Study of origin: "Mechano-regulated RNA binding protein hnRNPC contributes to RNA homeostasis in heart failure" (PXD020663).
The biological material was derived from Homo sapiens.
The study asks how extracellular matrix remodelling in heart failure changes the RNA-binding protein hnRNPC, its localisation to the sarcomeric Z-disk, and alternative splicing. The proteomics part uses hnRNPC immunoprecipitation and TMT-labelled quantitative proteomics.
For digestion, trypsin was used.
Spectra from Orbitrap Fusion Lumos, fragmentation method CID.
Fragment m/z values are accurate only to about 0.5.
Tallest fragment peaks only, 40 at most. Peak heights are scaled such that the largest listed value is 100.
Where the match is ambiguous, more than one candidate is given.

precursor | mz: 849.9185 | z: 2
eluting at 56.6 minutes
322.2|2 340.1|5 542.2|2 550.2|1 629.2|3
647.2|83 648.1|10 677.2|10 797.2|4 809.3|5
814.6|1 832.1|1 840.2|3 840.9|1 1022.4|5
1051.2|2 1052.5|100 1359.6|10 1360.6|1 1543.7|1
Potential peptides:
* [TMTpro]-GAEDYPDPPIPHS, probability 99%
Mods: a TMTpro tag on the N-terminus | Theoretical neutral mass: 1697.8222 Da | Precursor mass error: +0.2 ppm | Bonds covered: 6 of 12 | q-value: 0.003 | Species: Homo sapiens | Measured neutral mass: 1697.822 Da
Marked peaks:
322.2|2(y3-H2O) 340.1|5(y3) 542.2|2(n/a) 550.2|1(y5) 629.2|3(y6-H2O)
647.2|83(y6) 648.1|10(y6 iso1) 677.2|10(b4) 797.2|4(b12++) 809.3|5(n/a)
814.6|1(n/a) 832.1|1(n/a) 840.2|3(b5) 840.9|1(n/a) 1022.4|5(y9)
1051.2|2(n/a) 1052.5|100(b7) 1359.6|10(b10) 1360.6|1(b10 iso1) 1543.7|1(n/a)